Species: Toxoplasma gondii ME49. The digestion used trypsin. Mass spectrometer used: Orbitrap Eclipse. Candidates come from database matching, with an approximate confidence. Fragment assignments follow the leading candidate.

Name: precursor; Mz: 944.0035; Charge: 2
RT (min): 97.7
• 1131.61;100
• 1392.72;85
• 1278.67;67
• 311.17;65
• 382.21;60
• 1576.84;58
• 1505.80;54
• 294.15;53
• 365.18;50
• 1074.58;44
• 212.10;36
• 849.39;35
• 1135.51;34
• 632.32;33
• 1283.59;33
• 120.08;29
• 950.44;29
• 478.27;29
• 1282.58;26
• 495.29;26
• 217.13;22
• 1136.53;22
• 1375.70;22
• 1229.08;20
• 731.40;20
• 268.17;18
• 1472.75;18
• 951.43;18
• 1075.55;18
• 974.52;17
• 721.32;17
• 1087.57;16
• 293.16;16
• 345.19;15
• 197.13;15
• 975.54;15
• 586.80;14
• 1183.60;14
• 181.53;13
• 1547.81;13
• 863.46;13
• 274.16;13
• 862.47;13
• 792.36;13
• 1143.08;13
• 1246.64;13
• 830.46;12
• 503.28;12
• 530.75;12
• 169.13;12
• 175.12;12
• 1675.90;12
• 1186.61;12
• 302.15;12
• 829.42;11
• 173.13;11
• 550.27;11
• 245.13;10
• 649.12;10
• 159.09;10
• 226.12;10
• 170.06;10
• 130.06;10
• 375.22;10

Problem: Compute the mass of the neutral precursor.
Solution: The value is 1885.992 Da, the product of (m/z − 1.00728) and 2.

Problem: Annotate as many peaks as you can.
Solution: 1131.61: y10 | 1392.72: y12 | 1278.67: y11 | 311.17: b3 | 382.21: b4 | 1576.84: y14 | 1505.80: y13 | 294.15: b3-NH3 | 365.18: b4-NH3 | 1074.58: y9 | 212.10: b2 | 632.32: y5 | 120.08: Imm-F | 478.27: b5-NH3 | 495.29: b5 | 217.13: internal PF-CO | 1375.70: y12-NH3 | 731.40: y6 | 268.17: internal PVA | 293.16: b3-H2O | 197.13: internal PV | 830.46: y7 | 503.28: y4 | 169.13: internal PV-CO | 1675.90: y15 | 302.15: internal FGP | 245.13: internal PF | 375.22: y3

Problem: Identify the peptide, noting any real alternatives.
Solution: NPVALNFGPFVVEQEVK, probability 99%